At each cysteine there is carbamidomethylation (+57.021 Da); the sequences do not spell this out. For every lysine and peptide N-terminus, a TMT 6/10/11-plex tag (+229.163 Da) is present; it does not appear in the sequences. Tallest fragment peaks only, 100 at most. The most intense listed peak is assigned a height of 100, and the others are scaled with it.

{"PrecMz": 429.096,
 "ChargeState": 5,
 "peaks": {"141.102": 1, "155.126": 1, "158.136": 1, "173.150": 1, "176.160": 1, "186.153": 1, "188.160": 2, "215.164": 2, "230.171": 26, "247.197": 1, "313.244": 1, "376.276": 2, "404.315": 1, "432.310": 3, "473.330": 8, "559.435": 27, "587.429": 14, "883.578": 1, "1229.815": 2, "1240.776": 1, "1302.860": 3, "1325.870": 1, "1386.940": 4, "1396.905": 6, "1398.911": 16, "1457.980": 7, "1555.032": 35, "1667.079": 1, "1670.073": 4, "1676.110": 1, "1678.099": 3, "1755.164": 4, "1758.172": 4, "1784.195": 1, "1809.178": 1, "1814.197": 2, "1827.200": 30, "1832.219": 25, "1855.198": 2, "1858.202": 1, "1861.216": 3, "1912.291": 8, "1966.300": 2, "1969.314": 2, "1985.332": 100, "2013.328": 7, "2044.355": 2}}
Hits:
- KPAGAAKKPK	near certain
Modifications: only the fixed ones
Molecular formula: C85[13C]20H182N19[15N]5O21
Matched intensity: 33%
Residues whose order the peaks leave open: G4-A5, A6-K8
Assigned peaks:
| m/z | ion |
|---|---|
| 230.171 | cleaved tag |
| 376.276 | y1 |
| 473.330 | y2 |
| 559.435 | a1 |
| 587.429 | b1 |
| 883.578 | b5 |
| 1386.940 | y7 |
| 1457.980 | y8 |
| 1555.032 | y9 |

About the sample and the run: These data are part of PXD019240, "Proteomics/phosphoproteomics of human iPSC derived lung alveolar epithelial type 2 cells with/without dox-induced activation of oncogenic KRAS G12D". The sample analysed here came from Homo sapiens. Sample conditions: strain: iPSC line with NKX2-1 GFP and SFTPC tdTomato reporters; material: iPSC-derived alveolar epithelial type 2 cells; genotype: doxycycline-inducible KRAS G12D in AAVS1; extract: whole proteome; tmt mix: doxycycline vs vehicle. Protease for the digest: trypsin. The data come from Q Exactive HF-X. Where isotope peaks gave a fragment's charge, it was converted to its singly charged m/z.